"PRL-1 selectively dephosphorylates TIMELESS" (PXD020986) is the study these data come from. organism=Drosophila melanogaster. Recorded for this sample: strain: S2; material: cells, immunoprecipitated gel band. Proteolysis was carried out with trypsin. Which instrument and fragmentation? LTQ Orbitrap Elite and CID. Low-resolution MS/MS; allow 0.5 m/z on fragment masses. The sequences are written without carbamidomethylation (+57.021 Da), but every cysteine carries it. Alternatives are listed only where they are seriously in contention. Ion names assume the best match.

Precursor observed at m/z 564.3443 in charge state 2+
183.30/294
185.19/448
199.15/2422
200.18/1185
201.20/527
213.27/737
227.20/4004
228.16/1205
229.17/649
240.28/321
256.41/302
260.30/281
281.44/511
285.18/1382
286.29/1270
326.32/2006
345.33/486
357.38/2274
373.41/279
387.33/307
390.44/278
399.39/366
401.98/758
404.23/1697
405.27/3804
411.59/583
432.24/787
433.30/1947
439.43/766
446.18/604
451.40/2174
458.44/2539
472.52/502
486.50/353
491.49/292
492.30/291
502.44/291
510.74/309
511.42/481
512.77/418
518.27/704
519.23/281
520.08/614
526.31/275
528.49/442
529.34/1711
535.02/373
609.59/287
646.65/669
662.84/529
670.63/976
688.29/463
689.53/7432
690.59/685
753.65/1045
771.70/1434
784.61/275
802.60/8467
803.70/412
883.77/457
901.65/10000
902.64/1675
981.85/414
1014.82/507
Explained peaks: 260.30 (y2 +IK), 357.38 (y3 +P), 458.44 (y4 +T), 529.34 (y5 +A), 689.53 (y6 +C), 345.33 (y6^2+), 802.60 (y7 +I), 401.98 (y7^2+), 901.65 (y8 +V), 451.40 (y8^2+), 1014.82 (y9 +L), 227.20 (b2 +LL), 326.32 (b3 +V), 439.43 (b4 +I), 670.63 (b6 +CA), 771.70 (b7 +T), 981.85 (b9 +PI), 511.42 (y5-18), 784.61 (y7-18), 753.65 (b7-18), 690.59 (y6 M+1), 803.70 (y7 M+1), 902.64 (y8 M+1)
Rank 1: LLVICATPIK 0.99
Modified residues: only the fixed ones; Monoisotopic mass: 1126.6784 Da; Mass error: -3.9 ppm; Share of listed intensity explained: 63%; Backbone bonds with an ion: 9 of 9; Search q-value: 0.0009; From protein: Period circadian protein (per, P07663); Termini: one end was not made by the enzyme; Stretches of unproven order: none